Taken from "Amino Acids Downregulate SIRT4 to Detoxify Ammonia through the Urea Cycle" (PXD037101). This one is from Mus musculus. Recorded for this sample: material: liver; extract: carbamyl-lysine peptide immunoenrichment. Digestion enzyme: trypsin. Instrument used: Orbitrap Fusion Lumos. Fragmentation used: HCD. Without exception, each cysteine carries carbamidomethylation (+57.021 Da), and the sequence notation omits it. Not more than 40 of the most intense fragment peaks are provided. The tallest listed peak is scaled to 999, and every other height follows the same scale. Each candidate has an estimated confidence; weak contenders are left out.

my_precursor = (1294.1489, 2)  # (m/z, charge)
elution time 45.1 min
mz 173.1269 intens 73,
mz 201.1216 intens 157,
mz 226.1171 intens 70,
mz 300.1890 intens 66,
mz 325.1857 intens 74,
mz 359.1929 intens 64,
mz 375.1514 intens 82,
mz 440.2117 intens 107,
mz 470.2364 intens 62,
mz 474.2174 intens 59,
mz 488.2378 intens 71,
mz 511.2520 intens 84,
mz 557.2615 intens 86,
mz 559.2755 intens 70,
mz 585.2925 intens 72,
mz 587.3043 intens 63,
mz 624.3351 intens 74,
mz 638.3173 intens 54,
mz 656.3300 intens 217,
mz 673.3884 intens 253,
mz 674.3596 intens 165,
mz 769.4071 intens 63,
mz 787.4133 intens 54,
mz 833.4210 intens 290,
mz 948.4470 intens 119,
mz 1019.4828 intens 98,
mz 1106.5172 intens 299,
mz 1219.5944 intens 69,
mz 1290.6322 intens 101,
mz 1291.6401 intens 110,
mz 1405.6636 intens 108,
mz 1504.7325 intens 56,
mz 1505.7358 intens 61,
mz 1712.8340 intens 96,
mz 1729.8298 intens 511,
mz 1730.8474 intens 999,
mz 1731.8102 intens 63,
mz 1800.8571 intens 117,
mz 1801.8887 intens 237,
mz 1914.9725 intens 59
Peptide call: SIVTSDALAPQVDAISADCPSLQTK
ID confidence: 0.99
Elemental formula: C109H183N29O41S; Calculated mass: 2586.2847 Da; Share of listed intensity explained: 82%; Bond coverage: 13 of 24; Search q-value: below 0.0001; Protein match: Acyl-coenzyme A synthetase ACSM5, mitochondrial (Acsm5, Q8BGA8); Taxon: Mus musculus; Residues whose order the peaks leave open: S1-I2, T4-L8, P10-Q11, P20-K25
Peaks accounted for: 173.1269 [a2]; 201.1216 [b2]; 226.1171 [int. PQ]; 300.1890 [b3]; 325.1857 [int. PQV]; 359.1929 [y3-NH3]; 375.1514 [int. TSDA]; 440.2117 [int. PQVD]; 511.2520 [int. PQVDA]; 585.2925 [b6-H2O]; 624.3351 [int. PQVDAI]; 656.3300 [b7-H2O]; 673.3884 [y6]; 769.4071 [b8-H2O]; 787.4133 [b8]; 833.4210 [y7]; 948.4470 [y8]; 1019.4828 [y9]; 1106.5172 [y10]; 1219.5944 [y11]; 1290.6322 [y12]; 1291.6401 [y12 isotope]; 1405.6636 [y13]; 1504.7325 [y14]; 1505.7358 [y14 isotope]; 1712.8340 [y16-NH3]; 1729.8298 [y16]; 1730.8474 [y16 isotope]; 1800.8571 [y17]